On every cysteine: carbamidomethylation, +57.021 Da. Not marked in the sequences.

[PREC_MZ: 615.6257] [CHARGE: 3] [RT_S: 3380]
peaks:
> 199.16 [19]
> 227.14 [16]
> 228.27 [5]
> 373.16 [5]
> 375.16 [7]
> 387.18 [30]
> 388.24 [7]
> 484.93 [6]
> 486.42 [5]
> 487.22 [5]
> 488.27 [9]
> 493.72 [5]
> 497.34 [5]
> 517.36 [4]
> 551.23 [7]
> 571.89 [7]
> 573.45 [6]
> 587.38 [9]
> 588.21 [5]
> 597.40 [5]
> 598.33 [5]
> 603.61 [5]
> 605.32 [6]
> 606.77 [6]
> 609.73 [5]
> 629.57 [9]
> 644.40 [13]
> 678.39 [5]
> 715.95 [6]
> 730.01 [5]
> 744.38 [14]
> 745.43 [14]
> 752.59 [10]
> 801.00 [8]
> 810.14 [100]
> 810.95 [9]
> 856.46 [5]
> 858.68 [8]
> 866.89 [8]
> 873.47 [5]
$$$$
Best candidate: LLDDMDRLEGNWPDR, probability 99%
Molecular formula: C78H121N23O27S; Monoisotopic mass: 1843.8523 Da; Backbone bonds with an ion: 9 of 14; Precursor neutral mass: 1843.855 Da
Fragment matches: a2 at 199.16, b2 at 227.14, y3 at 387.18, y3 isotope at 388.24, y8++ at 493.72, b9++ at 551.23, y4 at 573.45, y10++ at 629.57, b12++ at 730.01, y6 at 744.38, y12++ at 752.59, y13++ at 810.14, y14++ at 866.89, y7 at 873.47

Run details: The sample originates from Cutibacterium granulosum DSM 20700. Digestion of the proteins employed trypsin. The fragmentation method was CID, and the measurements were made on Orbitrap Fusion Lumos. Low-resolution MS/MS; allow 0.5 m/z on fragment masses.